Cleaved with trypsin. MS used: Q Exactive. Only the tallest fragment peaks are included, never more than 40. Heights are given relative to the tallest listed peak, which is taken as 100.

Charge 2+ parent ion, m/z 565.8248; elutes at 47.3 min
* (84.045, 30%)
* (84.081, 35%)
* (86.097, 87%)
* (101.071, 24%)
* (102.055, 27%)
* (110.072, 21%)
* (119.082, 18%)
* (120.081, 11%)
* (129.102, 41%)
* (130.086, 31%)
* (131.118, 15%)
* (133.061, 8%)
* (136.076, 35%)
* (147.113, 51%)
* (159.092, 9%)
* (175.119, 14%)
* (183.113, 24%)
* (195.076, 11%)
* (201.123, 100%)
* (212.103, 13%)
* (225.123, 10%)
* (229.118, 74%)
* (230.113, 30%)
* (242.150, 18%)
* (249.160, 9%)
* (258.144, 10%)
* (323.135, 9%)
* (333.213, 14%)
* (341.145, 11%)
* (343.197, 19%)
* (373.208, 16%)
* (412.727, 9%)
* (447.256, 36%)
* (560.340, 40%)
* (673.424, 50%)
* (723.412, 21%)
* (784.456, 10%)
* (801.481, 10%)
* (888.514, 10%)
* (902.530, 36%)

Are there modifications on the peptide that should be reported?
No modification to report.

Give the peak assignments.
147.113 = y1, 333.213 = y3, 447.256 = y4, 560.340 = y5, 673.424 = y6, 801.481 = y7, 902.530 = y8, 229.118 = b2, 129.102 = y1-H2O, 130.086 = y1-NH3, 784.456 = y7-NH3, 201.123 = a2, 212.103 = internal TQ-H2O, 230.113 = internal TQ, 242.150 = internal QL, 343.197 = internal TQL, 84.045 = immonium E-H2O, 84.081 = immonium K-NH3, 86.097 = immonium L/I, 101.071 = immonium Q, 102.055 = immonium E

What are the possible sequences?
#1 VETQLINSVK (confidence 0.99)

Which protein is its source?
Collagen type VI alpha 3 chain (A0A8C4H2E7), residues 1213 to 1222 (other genes whose proteins hold it: 2).

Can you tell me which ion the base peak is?
m/z 201.123 is labelled a2, which refers to the first 2 residues (VE), charge 1+, minus CO.

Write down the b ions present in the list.
b2.

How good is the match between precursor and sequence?
The error is +0.7 ppm, given a calculated m/z of 565.8244.